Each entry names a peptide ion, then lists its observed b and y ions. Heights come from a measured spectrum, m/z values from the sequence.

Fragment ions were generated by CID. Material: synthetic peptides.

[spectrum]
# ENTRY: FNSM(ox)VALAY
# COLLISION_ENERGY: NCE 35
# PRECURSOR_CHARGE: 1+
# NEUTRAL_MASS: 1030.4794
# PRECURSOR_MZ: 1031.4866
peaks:
349.151;1 [b3]
496.186;4 [b4]
595.254;9 [b5]
666.292;12 [b6]
770.375;4 [y7]
779.376;51 [b7]
850.413;100 [b8]

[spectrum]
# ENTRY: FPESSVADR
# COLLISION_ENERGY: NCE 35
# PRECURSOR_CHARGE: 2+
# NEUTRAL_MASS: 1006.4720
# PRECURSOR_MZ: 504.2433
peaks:
175.119;4 [y1]
245.128;9 [b2]
290.146;2 [y2]
361.183;10 [y3]
374.171;7 [b3]
430.709;100 [y8²⁺]
460.251;6 [y4]
461.203;4 [b4]
547.283;9 [y5]
548.235;4 [b5]
634.315;23 [y6]
647.304;2 [b6]
763.358;34 [y7]
833.368;6 [b8]
860.411;6 [y8]

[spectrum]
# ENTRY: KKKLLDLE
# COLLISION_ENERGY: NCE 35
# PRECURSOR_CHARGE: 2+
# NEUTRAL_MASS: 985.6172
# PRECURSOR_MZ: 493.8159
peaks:
148.060;8 [y1]
257.197;9 [b2]
261.145;34 [y2]
306.234;1 [b5²⁺]
363.747;9 [b6²⁺]
376.171;5 [y3]
385.292;8 [b3]
420.289;100 [b7²⁺]
429.768;16 [y7²⁺]
498.376;3 [b4]
602.340;4 [y5]
611.460;23 [b5]
726.487;45 [b6]
730.435;22 [y6]
839.571;13 [b7]
858.529;39 [y7]

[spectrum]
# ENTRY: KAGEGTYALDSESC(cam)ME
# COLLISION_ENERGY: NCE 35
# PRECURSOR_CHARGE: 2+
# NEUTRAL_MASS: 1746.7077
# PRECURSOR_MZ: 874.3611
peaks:
279.101;16 [y2]
386.203;7 [b4]
439.132;16 [y3]
443.225;3 [b5]
446.232;3 [b9²⁺]
503.746;4 [b10²⁺]
526.164;29 [y4]
544.273;16 [b6]
547.262;2 [b11²⁺]
611.783;3 [b12²⁺]
655.206;13 [y5]
707.336;53 [b7]
735.314;34 [b14²⁺]
742.238;42 [y6]
778.373;67 [b8]
800.835;89 [b15²⁺]
857.265;82 [y7]
891.457;100 [b9]
970.349;43 [y8]
1006.484;74 [b10]
1041.386;41 [y9]
1093.516;24 [b11]
1204.450;27 [y10]
1222.559;63 [b12]
1305.497;3 [y11]
1309.591;32 [b13]
1362.519;11 [y12]
1469.621;42 [b14]
1491.561;2 [y13]
1548.583;8 [y14]
1600.662;4 [b15]
1619.620;2 [y15]

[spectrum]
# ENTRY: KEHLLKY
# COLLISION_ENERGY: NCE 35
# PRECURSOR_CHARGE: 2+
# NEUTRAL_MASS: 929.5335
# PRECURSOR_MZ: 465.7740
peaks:
182.081;26 [y1]
258.145;5 [b2]
268.676;16 [y4²⁺]
310.176;15 [y2]
311.190;4 [b5²⁺]
337.205;3 [y5²⁺]
375.237;100 [b6²⁺]
395.204;7 [b3]
401.727;2 [y6²⁺]
423.260;9 [y3]
508.288;9 [b4]
536.344;6 [y4]
621.372;44 [b5]
673.403;15 [y5]
749.467;17 [b6]
802.446;18 [y6]

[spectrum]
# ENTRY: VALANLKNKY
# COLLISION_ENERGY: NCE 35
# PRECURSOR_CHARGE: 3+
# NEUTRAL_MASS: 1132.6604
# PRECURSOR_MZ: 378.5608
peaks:
171.113;9 [b2]
182.081;1 [y1]
425.743;7 [y7²⁺]
482.285;100 [y8²⁺]
517.803;52 [y9²⁺]

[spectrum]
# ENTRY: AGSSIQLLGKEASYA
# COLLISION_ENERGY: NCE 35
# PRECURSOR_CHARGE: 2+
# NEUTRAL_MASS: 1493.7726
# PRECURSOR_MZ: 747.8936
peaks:
253.118;20 [y2]
340.150;13 [y3]
411.187;4 [y4]
416.214;6 [b5]
478.282;1 [b10²⁺]
540.230;8 [y5]
542.803;8 [b11²⁺]
544.273;10 [b6]
578.322;15 [b12²⁺]
596.832;2 [y11²⁺]
621.838;31 [b13²⁺]
640.348;7 [y12²⁺]
657.357;25 [b7]
668.325;24 [y6]
703.370;51 [b14²⁺]
712.375;6 [y14²⁺]
725.346;100 [y7]
770.441;42 [b8]
827.462;13 [b9]
838.430;40 [y8]
951.515;24 [y9]
955.557;13 [b10]
1079.573;18 [y10]
1084.600;19 [b11]
1155.637;65 [b12]
1192.657;2 [y11]
1242.669;68 [b13]

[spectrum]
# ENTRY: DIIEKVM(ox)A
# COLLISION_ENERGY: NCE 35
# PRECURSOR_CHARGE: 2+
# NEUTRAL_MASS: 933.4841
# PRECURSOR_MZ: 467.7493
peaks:
229.118;44 [b2]
237.090;4 [y2]
297.152;4 [y5²⁺]
336.159;4 [y3]
342.202;13 [b3]
353.694;26 [y6²⁺]
410.236;1 [y7²⁺]
423.225;12 [b7²⁺]
593.296;37 [y5]
599.340;2 [b5]
698.408;4 [b6]
706.380;100 [y6]